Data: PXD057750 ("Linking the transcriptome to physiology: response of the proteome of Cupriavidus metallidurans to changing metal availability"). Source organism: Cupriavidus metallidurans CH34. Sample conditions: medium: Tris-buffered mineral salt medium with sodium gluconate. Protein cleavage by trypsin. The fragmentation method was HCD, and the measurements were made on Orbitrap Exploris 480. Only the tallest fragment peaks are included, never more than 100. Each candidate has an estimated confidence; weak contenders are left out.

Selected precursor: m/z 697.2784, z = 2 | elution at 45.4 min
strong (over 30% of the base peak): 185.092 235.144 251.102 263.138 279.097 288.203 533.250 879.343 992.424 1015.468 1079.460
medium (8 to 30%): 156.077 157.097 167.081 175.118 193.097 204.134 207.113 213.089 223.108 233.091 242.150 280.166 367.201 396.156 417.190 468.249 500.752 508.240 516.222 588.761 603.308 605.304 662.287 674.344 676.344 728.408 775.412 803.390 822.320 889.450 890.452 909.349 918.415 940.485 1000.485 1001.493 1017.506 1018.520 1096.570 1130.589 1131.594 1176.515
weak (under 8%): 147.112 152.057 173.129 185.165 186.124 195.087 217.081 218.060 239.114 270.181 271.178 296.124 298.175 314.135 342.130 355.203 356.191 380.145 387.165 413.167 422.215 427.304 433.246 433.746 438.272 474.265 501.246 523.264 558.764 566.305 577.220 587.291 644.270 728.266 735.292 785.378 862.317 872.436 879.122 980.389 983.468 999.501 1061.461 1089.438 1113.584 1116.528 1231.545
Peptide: YSYASSGTC[Carbamidomethyl]GFGH - probable, 90%
Modified residues: carbamidomethylation on C9; Elemental formula: C60H80N16O21S; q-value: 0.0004; Species: Cupriavidus metallidurans; Termini: one end was not made by the enzyme
Peak identities: 156.08 y1, 417.19 y4, 577.22 y5, 735.29 y7, 822.32 y8, 909.35 y9, 980.39 y10, 251.10 b2, 195.09 y2-H2O, 233.09 b2-H2O, 396.16 b3-H2O, 223.11 a2